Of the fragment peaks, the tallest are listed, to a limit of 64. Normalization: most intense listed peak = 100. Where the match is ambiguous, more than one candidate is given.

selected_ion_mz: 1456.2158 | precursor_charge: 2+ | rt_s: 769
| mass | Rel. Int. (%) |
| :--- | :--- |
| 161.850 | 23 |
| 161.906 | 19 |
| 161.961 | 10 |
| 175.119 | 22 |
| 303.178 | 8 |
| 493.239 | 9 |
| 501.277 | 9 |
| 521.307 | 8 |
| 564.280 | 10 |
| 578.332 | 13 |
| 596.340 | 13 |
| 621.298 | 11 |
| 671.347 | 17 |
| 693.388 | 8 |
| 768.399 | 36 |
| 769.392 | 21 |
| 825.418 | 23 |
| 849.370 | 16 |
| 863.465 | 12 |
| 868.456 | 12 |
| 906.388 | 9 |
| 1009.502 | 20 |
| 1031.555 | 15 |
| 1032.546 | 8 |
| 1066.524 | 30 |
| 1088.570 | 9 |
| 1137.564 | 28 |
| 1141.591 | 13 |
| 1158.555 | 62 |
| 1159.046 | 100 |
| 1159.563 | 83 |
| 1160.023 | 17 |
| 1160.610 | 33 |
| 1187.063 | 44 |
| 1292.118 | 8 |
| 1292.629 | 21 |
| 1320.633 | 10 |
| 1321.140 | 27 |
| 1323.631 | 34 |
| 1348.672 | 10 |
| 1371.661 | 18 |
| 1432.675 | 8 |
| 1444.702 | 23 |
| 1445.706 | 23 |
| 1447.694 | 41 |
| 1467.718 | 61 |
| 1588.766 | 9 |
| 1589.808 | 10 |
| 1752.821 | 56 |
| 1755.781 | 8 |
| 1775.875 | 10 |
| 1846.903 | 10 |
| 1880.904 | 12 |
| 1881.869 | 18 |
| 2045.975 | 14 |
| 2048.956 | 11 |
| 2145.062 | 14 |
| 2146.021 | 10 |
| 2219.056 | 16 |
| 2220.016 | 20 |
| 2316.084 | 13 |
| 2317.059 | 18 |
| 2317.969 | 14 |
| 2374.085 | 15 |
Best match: no peptide assigned

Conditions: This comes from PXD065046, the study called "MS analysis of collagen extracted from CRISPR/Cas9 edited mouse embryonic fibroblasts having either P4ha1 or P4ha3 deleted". The sample under study is from Mus musculus. Sample conditions: material: purified collagen from cell culture medium. The digest was prepared with trypsin. Run on Q Exactive HF, fragmented with HCD.